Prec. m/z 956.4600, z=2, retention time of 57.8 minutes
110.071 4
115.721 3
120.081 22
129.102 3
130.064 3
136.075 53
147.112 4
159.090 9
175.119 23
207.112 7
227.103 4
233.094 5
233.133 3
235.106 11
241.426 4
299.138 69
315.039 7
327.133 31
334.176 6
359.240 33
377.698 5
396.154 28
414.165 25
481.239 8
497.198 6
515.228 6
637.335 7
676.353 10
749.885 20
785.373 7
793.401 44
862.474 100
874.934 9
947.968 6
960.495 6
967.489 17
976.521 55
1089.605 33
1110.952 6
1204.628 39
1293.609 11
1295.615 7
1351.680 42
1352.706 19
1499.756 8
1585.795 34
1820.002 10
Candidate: YYSFFDLNPKYDAIR (confidence 90%)
Precursor error: -7.8 ppm
Intensity explained: 75%
Cleavages seen: 11 of 14
Organism: Homo sapiens
Order taken from the database: P9-K10, Y11-D12, A13-I14
Peak annotations:
110.071 4 unknown
115.721 3 unknown
120.081 22 F immonium
129.102 3 unknown
130.064 3 unknown
136.075 53 Y immonium
147.112 4 unknown
159.090 9 unknown
175.119 23 y1
207.112 7 int(SF-CO)
227.103 4 unknown
233.094 5 unknown
233.133 3 unknown
235.106 11 int(SF)
241.426 4 unknown
299.138 69 a2
315.039 7 unknown
327.133 31 b2
334.176 6 unknown
359.240 33 y3
377.698 5 unknown
396.154 28 b3-H2O
414.165 25 b3
481.239 8 unknown
497.198 6 int(SFFD)
515.228 6 unknown
637.335 7 y5
676.353 10 y11(2+)
749.885 20 y12(2+)
785.373 7 unknown
793.401 44 y13(2+)
862.474 100 y7
874.934 9 y14(2+)
947.968 6 unknown
960.495 6 unknown
967.489 17 unknown
976.521 55 y8
1089.605 33 y9
1110.952 6 unknown
1204.628 39 y10
1293.609 11 unknown
1295.615 7 unknown
1351.680 42 unknown
1352.706 19 unknown
1499.756 8 unknown
1585.795 34 y13
1820.002 10 unknown

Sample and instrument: Sample: Homo sapiens. The peptides result from digestion with trypsin. Precursors were fragmented using HCD.